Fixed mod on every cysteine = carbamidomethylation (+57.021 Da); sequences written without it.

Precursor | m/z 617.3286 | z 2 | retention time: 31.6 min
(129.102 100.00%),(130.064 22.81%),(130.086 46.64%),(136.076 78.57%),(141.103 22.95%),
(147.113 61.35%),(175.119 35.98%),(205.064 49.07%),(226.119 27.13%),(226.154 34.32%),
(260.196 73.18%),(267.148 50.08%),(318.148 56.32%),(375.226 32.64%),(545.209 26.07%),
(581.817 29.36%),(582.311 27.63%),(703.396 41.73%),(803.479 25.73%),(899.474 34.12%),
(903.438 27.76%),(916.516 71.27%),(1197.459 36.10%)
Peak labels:
147.11: y1
260.20: y2
375.23: y3
703.40: y6
916.52: y8
205.06: b2
318.15: b3
129.10: y1-18
130.09: y1-17
899.47: y8-17
Suggested sequence: M[+15.9949]GINVNTLDLK - 0.99
Mods: oxidation on M1
Elemental formula: C52H92N14O18S
Error: -0.7 ppm
Residues the ladder does not order: M1-G2, N4-V5, N6-L8

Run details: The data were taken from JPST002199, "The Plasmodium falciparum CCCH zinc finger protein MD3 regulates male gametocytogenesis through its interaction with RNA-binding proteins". The study asks how the CCCH zinc finger protein MD3 controls male gametocyte development in Plasmodium falciparum. Proximity labelling (BioID) of MD3 in gametocytes, followed by mass spectrometry of the biotinylated proteins, was used to map its interaction network. Peptides were generated by digestion with trypsin. The peptide ions were fragmented by HCD.